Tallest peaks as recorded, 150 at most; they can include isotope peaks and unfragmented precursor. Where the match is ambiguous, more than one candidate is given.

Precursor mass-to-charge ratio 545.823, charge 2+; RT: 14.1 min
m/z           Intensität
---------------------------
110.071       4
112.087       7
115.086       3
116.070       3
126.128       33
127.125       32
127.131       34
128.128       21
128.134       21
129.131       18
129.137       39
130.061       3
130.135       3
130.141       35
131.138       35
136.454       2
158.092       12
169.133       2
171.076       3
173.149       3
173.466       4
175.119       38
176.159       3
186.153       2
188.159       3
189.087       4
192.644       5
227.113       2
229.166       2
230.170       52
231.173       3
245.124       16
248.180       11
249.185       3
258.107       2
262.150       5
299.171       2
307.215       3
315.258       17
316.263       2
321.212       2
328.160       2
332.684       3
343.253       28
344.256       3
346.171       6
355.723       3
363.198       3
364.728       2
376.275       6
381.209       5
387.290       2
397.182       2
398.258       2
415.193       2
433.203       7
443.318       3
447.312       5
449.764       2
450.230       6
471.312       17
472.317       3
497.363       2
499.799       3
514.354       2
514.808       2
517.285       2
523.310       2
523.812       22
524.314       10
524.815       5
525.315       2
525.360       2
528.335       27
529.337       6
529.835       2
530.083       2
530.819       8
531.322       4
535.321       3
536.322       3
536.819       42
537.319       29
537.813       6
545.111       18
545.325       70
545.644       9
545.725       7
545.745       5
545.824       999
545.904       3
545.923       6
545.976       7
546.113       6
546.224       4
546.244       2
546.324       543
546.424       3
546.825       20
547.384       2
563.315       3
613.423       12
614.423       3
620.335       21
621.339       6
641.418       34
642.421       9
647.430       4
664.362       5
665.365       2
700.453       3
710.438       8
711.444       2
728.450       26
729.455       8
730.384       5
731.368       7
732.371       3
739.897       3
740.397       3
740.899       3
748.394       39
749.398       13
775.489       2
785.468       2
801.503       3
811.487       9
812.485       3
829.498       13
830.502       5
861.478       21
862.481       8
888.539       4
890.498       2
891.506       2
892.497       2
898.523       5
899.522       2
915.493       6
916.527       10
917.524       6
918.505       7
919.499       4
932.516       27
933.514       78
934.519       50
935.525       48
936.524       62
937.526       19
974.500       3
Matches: {"(+229.16)-LQGISTSR": 0.99}
Mods: a TMT 6/10/11-plex tag on the N-terminus | Calculated mass: 1089.6345 Da | Explained intensity: 60% | Backbone bonds with an ion: 7 of 7 | Protein: Glycerol-3-phosphate dehydrogenase [NAD(+)] (CTHT_0056030, G0SC59) | Position in protein: 361-368 | Residues whose order the peaks leave open: none
Assignments:
  175.119 y1
  262.150 y2
  363.198 y3
  450.230 y4
  563.315 y5
  620.335 y6
  748.394 y7
  343.253 b1
  471.312 b2
  528.335 b3
  641.418 b4
  728.450 b5
  829.498 b6
  916.527 b7
  158.092 y1-NH3
  245.124 y2-NH3
  346.171 y3-NH3
  433.203 y4-NH3
  730.384 y7-H2O
  731.368 y7-NH3
  710.438 b5-H2O
  811.487 b6-H2O
  898.523 b7-H2O
  315.258 a1
  443.318 a2
  613.423 a4
  700.453 a5
  801.503 a6
  888.539 a7
  536.819 p-H2O^2+
  545.824 p^2+
  171.076 int(ST-H2O)
  189.087 int(ST)
  299.171 int(QGI)
  112.087 immonium R-NH3
  230.170 whole tag
  126.128 tag reporter
  127.125 tag reporter
  127.131 tag reporter
  128.128 tag reporter
  128.134 tag reporter
  129.131 tag reporter
  129.137 tag reporter
  130.135 tag reporter
  130.141 tag reporter
  131.138 tag reporter
  231.173 whole tag iso1
  316.263 a1 iso1
  344.256 b1 iso1
  472.317 b2 iso1
  529.337 b3 iso1
  537.319 p-H2O^2+ iso1
  614.423 a4 iso1
  621.339 y6 iso1
  642.421 b4 iso1
  711.444 b5-H2O iso1
  729.455 b5 iso1
  732.371 y7-NH3 iso1
  749.398 y7 iso1
  812.485 b6-H2O iso1
  830.502 b6 iso1
  899.522 b7-H2O iso1
  917.524 b7 iso1

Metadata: The sample comes from Thermochaetoides thermophila. The sample: strain: CGMCC 3.17990; material: mycelium; medium: CCM medium; time: 3 days growth; temperature: 30, 50 and 55 °C mixed in one TMT set; fraction: 7. Proteins were proteolysed with trypsin. Precursors were fragmented using HCD; instrument: Q Exactive Plus.